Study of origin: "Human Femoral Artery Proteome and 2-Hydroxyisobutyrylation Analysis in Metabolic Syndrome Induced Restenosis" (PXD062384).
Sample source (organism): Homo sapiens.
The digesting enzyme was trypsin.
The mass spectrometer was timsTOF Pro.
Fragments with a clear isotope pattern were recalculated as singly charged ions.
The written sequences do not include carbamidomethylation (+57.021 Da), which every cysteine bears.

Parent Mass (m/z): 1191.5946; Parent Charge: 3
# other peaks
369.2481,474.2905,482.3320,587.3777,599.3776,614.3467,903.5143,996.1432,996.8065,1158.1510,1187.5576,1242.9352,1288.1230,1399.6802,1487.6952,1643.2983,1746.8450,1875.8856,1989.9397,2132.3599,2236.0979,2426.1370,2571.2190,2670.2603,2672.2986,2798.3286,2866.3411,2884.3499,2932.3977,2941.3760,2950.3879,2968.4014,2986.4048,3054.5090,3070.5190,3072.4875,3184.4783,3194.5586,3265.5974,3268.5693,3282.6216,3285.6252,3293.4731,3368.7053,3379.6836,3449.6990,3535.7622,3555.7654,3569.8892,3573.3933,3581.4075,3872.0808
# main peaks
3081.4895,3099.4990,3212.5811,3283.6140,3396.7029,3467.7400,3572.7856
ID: YGVKPHDIFEANDLFENTNHTQVQSTLLALAS
Reliability: highly likely
Chemical formula: C159H242N42O52
Mass error: +1.0 ppm
Share of listed intensity explained: 78%
Bond coverage: 12 of 31
Species: Homo sapiens
Observed mass: 3571.762 Da
Specificity: one end was not made by the enzyme
Residues the ladder does not order: Y1-F15, T18-Q22, S25-T26
Fragment ions: int LALA 369.2481 | y5 474.2905 | y6 587.3777 | y9 903.5143 | b24++ 1399.6802 | b15 1746.8450 | b16 1875.8856 | b17 1989.9397 | b21-NH3 2426.1370 | b22 2571.2190 | b23 2670.2603 | b24 2798.3286 | b26-H2O 2968.4014 | b26 2986.4048 | b27-H2O 3081.4895 | b27 3099.4990 | b28-H2O 3194.5586 | b28 3212.5811 | b29-H2O 3265.5974 | b29 3283.6140 | a30 3368.7053 | b30-NH3 3379.6836 | b30 3396.7029 | b31-H2O 3449.6990 | b31 3467.7400 | parent 3572.7856